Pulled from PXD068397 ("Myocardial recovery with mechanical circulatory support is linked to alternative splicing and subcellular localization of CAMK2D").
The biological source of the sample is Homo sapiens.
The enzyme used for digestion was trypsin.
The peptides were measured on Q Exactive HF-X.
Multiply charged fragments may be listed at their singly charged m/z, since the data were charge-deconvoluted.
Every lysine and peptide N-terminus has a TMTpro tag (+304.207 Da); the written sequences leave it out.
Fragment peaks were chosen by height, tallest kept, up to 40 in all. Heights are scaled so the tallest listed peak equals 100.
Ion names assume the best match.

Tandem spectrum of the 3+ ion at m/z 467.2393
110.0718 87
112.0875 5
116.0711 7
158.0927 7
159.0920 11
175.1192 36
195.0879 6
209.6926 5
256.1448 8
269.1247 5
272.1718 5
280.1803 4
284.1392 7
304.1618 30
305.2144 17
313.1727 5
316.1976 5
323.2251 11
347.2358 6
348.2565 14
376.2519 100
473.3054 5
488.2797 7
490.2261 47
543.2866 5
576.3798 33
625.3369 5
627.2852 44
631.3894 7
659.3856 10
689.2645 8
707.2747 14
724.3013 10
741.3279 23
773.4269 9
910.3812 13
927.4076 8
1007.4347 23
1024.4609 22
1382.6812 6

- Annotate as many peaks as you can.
  175.1192 -> y1 +R | 304.1618 -> y2 +E | 490.2261 -> y4 +GE | 627.2852 -> y5 +H | 741.3279 -> y6 +N | 927.4076 -> y7 +W | 1024.4609 -> y8 +P | 376.2519 -> b1 +A | 473.3054 -> b2 +P | 659.3856 -> b3 +W | 773.4269 -> b4 +N | 158.0927 -> y1-NH3 | 724.3013 -> y6-NH3 | 910.3812 -> y7-NH3 | 1007.4347 -> y8-NH3 | 348.2565 -> a1 | 631.3894 -> a3 | 195.0879 -> int(HG) | 256.1448 -> int(PW-CO) | 284.1392 -> int(PW) | 110.0718 -> imm(H) | 112.0875 -> imm(R-NH3) | 159.0920 -> imm(W) | 305.2144 -> intact tag

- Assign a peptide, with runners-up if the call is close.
  APWNHGEER (confidence 0.99)

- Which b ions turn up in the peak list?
  b1, b2, b3 and b4.

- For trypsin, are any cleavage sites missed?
  No site was missed.

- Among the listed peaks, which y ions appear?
  y1, y2, y4, y5, y6, y7 and y8.